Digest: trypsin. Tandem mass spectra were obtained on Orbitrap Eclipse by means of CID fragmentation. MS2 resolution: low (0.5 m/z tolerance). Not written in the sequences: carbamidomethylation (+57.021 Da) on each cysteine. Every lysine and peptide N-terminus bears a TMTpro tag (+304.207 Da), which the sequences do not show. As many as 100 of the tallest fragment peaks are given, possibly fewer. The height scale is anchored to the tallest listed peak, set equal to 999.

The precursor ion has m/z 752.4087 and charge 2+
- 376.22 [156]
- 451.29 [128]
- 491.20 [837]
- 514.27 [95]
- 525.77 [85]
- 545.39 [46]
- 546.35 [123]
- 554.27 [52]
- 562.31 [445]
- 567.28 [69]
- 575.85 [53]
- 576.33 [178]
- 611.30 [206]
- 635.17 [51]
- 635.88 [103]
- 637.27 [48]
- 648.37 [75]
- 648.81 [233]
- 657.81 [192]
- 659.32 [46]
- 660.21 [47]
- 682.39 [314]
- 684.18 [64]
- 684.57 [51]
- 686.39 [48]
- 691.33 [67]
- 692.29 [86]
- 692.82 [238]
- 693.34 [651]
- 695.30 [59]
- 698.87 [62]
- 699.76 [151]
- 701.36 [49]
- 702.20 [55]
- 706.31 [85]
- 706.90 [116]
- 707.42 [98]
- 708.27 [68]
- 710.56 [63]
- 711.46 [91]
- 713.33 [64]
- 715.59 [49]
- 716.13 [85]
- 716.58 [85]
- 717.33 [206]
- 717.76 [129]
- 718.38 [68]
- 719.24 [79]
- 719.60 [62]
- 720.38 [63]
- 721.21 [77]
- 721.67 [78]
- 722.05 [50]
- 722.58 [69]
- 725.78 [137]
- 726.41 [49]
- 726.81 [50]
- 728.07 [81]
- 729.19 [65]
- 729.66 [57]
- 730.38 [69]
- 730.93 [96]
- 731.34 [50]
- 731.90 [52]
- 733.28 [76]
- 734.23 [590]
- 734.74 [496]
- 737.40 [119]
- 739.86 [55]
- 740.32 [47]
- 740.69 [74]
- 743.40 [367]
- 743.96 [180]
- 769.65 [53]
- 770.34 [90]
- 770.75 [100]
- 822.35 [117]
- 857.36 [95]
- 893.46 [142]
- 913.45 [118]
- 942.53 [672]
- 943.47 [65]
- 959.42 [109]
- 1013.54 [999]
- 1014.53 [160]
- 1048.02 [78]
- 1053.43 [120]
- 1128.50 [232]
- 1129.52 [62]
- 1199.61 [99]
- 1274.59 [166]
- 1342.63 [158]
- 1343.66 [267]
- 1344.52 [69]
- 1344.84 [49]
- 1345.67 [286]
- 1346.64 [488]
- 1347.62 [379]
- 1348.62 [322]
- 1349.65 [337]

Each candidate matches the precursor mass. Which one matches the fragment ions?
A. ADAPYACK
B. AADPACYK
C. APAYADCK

Select A (ADAPYACK).

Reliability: very strong
Interpreted peaks: 451.29 y1+ | 611.30 y2+ | 682.39 y3+ | 942.53 y5+ | 1013.54 y6+ | 1128.50 y7+ | 376.22 b1+ | 491.20 b2+ | 562.31 b3+ | 659.32 b4+ | 822.35 b5+ | 893.46 b6+ | 1053.43 b7+ | 743.40 precursor-H2O++ | 943.47 y5+ 13C | 1014.53 y6+ 13C | 1129.52 y7+ 13C